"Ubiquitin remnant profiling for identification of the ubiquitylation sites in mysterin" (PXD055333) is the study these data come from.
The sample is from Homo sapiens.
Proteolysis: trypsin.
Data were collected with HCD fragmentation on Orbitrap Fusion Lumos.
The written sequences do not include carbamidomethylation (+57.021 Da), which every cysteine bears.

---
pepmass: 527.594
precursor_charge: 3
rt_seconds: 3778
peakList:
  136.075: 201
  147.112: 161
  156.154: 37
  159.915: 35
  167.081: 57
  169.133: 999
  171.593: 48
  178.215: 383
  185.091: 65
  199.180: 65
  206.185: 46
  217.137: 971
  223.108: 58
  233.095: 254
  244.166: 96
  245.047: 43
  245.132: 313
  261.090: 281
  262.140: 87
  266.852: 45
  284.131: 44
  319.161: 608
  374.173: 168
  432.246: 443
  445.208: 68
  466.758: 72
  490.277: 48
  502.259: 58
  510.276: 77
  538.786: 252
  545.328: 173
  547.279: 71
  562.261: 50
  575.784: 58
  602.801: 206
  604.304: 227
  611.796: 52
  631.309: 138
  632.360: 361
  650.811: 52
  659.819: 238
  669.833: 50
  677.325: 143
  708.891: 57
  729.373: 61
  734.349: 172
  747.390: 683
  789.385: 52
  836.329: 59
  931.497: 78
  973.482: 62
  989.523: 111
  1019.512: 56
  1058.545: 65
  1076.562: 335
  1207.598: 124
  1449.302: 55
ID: LMEMSK[GG]DSLLGDK
Confidence in the match: almost certain
PTMs: a diglycine remnant of ubiquitin on K6
Elemental formula: C65H113N17O24S2
Calculated mass: 1579.7586 Da
Explained intensity: 62%
Bonds covered: 12 of 12
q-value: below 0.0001
From protein: DNA replication licensing factor MCM7 (MCM7, P33993)
Position in protein: 636-648
Precursor neutral mass: 1579.760 Da
Order taken from the database: none
What each peak is: 217.137 a2 | 747.390 y7 | 319.161 y3 | 432.246 y4 | 632.360 y6 | 1076.562 y9 | 245.132 b2 | 261.090 internal ME | 233.095 internal ME-CO | 538.786 y9(2+) | 659.819 y11-H2O(2+) | 604.304 y10(2+) | 545.328 y5 | 734.349 y12(2+) | 374.173 b3 | 147.112 y1 | 1207.598 y10 | 989.523 y8 | 262.140 y2 | 1058.545 y9-H2O | 729.373 y7-H2O